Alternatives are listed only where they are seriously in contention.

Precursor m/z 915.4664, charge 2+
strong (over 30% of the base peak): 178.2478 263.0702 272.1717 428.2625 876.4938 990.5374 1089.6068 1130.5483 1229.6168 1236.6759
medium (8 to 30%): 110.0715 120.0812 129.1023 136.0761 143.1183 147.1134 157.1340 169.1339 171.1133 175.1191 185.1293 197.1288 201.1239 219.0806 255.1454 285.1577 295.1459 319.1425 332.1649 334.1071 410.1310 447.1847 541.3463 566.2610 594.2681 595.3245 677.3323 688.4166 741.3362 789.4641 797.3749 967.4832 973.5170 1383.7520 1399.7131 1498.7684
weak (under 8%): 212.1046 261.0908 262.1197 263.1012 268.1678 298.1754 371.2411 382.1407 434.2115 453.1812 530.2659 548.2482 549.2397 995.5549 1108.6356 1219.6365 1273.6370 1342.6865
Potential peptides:
#1 LAM[Oxidation]DFFVNSTFIGVPR 99%
PTMs: oxidation on M3
Error: +0.0 ppm
Bonds covered: 14 of 15
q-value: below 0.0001
Measured neutral mass: 1828.918 Da
Annotation: 990.5374 [y9+], 1236.6759 [y11+], 1089.6068 [y10+], 272.1717 [y2+], 428.2625 [y4+], 263.0702 [M[Oxidation]D internal], 876.4938 [y8+], 175.1191 [y1+], 1498.7684 [y13+], 1383.7520 [y12+], 334.1071 [AM[Oxidation]D internal], 120.0812 [Imm-F], 688.4166 [y6+], 255.1454 [y2-NH3+], 789.4641 [y7+], 541.3463 [y5+], 185.1293 [b2+], 169.1339 [VP-CO internal], 157.1340 [a2+], 332.1649 [b3+], 973.5170 [y9-NH3+], 677.3323 [b6-CH4SO+], 741.3362 [b6+], 197.1288 [VP internal], 219.0806 [AM[Oxidation] internal], 295.1459 [FF internal], 530.2659 [b5-CH4SO+], 263.1012 [DF internal], 371.2411 [y3+], 268.1678 [b3-CH4SO+]
Likely co-fragmented peptide: AVNFGIVYGISDYGLSR, charge 2, m/z 915.97; its peaks: 171.1133 [b2+], 285.1577 [b3+], 595.3245 [y5+], 797.3749 [y7+], 967.4832 [y9+], 1130.5483 [y10+], 1229.6168 [y11+]

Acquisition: Sample species: Moorella thermoacetica ATCC 39073. Conditions of this sample: strain: ATCC 39073. Proteins were cut into peptides with trypsin. Instrument: Orbitrap Fusion Lumos, HCD.